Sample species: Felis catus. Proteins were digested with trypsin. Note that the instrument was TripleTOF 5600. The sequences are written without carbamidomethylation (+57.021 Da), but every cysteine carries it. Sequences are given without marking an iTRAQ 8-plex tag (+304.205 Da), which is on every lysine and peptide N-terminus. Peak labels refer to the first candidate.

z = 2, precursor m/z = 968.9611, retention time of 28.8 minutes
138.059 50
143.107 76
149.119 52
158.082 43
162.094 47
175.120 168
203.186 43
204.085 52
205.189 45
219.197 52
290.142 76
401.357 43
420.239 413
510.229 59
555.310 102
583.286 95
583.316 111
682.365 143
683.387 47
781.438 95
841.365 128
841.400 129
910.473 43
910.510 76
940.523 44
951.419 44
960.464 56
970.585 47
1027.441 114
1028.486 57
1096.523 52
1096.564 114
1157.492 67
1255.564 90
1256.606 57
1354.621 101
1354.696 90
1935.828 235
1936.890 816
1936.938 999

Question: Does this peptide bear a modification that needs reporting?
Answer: No modifications to list.

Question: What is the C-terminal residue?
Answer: Arginine (R).

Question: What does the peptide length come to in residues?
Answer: 14 residues.

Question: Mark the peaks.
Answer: 175.120 [y1], 290.142 [y2], 420.239 [b1], 510.229 [y4], 555.310 [a2], 682.365 [b3], 781.438 [b4], 841.400 [y7], 910.473 [b5], 960.464 [precursor-NH3²⁺], 1027.441 [y9], 1096.564 [b7], 1255.564 [y11], 1354.621 [y12]

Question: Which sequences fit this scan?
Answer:
1) DYVVEGEPYAGYDR	0.99

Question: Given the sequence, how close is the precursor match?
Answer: A theoretical m/z of 968.9651 puts the error at -4.2 ppm.

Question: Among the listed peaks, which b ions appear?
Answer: b1, b3, b4, b5 and b7.

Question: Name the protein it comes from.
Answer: FAM20 C-terminal domain-containing protein (FAM20B, A0ABI7WA22), residues 130 to 143.

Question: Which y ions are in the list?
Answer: y1, y2, y4, y7, y9, y11 and y12.